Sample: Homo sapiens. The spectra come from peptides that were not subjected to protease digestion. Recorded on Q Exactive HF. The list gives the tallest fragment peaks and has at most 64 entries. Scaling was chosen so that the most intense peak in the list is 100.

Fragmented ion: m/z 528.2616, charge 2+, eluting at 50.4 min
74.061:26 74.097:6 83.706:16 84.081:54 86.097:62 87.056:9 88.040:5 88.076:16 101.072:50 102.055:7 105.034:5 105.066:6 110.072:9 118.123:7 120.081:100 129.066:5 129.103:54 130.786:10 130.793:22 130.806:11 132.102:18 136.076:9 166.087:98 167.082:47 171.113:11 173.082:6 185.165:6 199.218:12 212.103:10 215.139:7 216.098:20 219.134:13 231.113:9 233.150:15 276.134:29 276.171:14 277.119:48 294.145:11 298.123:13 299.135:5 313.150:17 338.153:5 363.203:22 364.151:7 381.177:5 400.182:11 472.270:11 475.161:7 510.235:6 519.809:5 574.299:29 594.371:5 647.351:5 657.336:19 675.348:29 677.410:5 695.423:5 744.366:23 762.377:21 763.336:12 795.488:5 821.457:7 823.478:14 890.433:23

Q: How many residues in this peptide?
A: The peptide is 9 residues long.

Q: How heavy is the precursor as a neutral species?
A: In daltons, 1054.509, from (m/z − 1.00728) × 2.

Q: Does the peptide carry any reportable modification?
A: No modifications to list.

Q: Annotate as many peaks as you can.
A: y1 +F at 166.087, y2 +Q at 294.145, y3 +S at 381.177, b2 +KF at 276.171, b3 +S at 363.203, b5 +PN at 574.299, b6 +T at 675.348, b7 +S at 762.377, b8 +Q at 890.433, y2-H2O at 276.134, y2-NH3 at 277.119, y3-NH3 at 364.151, b6-H2O at 657.336, b7-H2O at 744.366, a6 at 647.351, int SPN at 299.135, int PNT at 313.150, int SPNT at 400.182, immonium T at 74.061, immonium K-NH3 at 84.081, immonium N at 87.056, immonium Q at 101.072, immonium F at 120.081

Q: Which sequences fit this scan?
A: KFSPNTSQF [near certain, 99%]